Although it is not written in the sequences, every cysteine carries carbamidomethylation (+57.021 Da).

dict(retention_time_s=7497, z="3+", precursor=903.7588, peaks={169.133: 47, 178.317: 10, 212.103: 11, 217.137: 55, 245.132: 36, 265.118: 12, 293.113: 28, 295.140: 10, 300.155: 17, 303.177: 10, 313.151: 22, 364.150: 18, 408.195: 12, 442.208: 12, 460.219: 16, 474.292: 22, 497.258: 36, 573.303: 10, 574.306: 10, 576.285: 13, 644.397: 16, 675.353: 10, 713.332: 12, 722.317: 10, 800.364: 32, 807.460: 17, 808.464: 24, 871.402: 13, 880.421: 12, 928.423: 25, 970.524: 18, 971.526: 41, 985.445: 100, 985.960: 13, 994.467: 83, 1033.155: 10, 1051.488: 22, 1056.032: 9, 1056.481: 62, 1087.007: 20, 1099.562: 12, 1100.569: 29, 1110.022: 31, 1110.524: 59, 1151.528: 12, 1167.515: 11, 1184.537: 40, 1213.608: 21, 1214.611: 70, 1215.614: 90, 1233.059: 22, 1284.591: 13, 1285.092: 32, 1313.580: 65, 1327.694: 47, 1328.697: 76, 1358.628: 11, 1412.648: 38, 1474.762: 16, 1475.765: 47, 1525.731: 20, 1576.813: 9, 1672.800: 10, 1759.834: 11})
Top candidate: LMYEANPMSFLVEQAGGASTDGHQR
Match probability: 0.90
Next best: nothing close
Modified residues: none | Molecular formula: C115H177N33O39S2 | Monoisotopic mass: 2708.2323 Da | Mass error: +8.2 ppm | Share of listed intensity explained: 49% | Cleavages seen: 18 of 24 | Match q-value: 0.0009
Peak assignments: 212.103 NP internal, 217.137 a2, 245.132 b2, 265.118 YE-CO internal, 293.113 YE internal, 303.177 y2, 364.150 YEA internal, 408.195 b3, 497.258 y4, 576.285 PMSFL internal, 675.353 PMSFLV internal, 713.332 y6, 722.317 b6, 800.364 y7, 871.402 y8, 880.421 y17^2, 928.423 y9, 985.445 y10, 985.960 y19-NH3^2, 994.467 y19^2, 1051.488 y20^2, 1056.481 y11, 1087.007 y21^2, 1151.528 y22^2, 1167.515 y12-NH3, 1184.537 y12, 1233.059 y23^2, 1313.580 y13, 1412.648 y14, 1672.800 y16, 1759.834 y17

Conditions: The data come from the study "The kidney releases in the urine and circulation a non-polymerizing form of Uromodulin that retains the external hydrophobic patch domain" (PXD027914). Recorded for this sample: organism: Homo sapiens; method: Orbitrap Fusion Lumos, trypsin digest, EThcD. Digestion was done with trypsin. Peptides were fragmented with HCD.